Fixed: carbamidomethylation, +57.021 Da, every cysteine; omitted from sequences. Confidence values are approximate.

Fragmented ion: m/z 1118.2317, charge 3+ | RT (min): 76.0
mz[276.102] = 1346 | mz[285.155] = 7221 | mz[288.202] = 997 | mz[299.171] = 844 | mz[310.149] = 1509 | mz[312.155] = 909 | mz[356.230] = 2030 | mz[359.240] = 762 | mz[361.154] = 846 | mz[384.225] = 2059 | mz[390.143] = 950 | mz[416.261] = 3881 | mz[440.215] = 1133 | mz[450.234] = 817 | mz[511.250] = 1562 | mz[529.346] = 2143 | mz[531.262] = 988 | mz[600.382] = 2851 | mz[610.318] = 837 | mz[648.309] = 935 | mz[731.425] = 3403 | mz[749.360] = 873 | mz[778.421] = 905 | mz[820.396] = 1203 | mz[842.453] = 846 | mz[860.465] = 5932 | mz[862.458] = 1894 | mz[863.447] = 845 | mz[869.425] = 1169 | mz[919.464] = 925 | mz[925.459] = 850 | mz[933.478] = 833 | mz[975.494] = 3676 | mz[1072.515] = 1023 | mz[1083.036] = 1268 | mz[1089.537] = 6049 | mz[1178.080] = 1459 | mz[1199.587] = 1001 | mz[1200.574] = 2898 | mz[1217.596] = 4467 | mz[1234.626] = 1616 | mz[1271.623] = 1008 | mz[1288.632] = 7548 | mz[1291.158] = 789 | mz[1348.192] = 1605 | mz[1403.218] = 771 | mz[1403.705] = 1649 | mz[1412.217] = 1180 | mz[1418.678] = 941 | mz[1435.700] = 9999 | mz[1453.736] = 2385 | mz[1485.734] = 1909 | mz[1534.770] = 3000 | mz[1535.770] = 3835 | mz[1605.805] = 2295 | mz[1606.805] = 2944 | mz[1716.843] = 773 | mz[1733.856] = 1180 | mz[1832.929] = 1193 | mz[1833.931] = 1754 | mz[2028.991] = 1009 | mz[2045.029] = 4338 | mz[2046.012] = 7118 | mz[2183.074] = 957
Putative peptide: GLNVM(ox)QNLLTAHPDVQAVFAQNDEMALGALR (prob. 99%)
Modifications: oxidation on M5; Monoisotopic mass: 3351.6704 Da; Precursor error: +0.9 ppm; Intensity explained: 75%; Backbone bonds with an ion: 20 of 30; Source protein: Ribose import binding protein RbsB (rbsB, P02925); Location: 194-224; Organism: Escherichia coli; Measured neutral mass: 3351.673 Da; Order taken from the database: G1-N3, Q6-H12, P13-D14, L30-R31
Peaks accounted for:
| m/z | ion |
|---|---|
| 288.202 | y2 |
| 359.240 | y3 |
| 416.261 | y4 |
| 529.346 | y5 |
| 600.382 | y6 |
| 731.425 | y7 |
| 860.465 | y8 |
| 975.494 | y9 |
| 1089.537 | y10 |
| 1217.596 | y11 |
| 1288.632 | y12 |
| 1435.700 | y13 |
| 1534.770 | y14 |
| 1605.805 | y15 |
| 1733.856 | y16 |
| 1832.929 | y17 |
| 2045.029 | y19 |
| 285.155 | b3 |
| 384.225 | b4 |
| 531.262 | b5 |
| 842.453 | y8-H2O |
| 1072.515 | y10-NH3 |
| 1199.587 | y11-H2O |
| 1200.574 | y11-NH3 |
| 1418.678 | y13-NH3 |
| 1716.843 | y16-NH3 |
| 869.425 | b8-NH3 |
| 356.230 | a4 |
| 276.102 | internal M(ox)Q |
| 299.171 | internal VQA |
| 310.149 | internal TAH |
| 312.155 | internal PDV |
| 361.154 | internal NVM(ox) |
| 390.143 | internal M(ox)QN |
| 440.215 | internal PDVQ |
| 511.250 | internal PDVQA |
| 610.318 | internal PDVQAV |
| 1535.770 | y14 isotope |
| 1606.805 | y15 isotope |
| 1833.931 | y17 isotope |

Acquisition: In terms of species, the sample is from Escherichia coli. Protease used: trypsin. Precursors were fragmented using HCD; instrument: Q Exactive.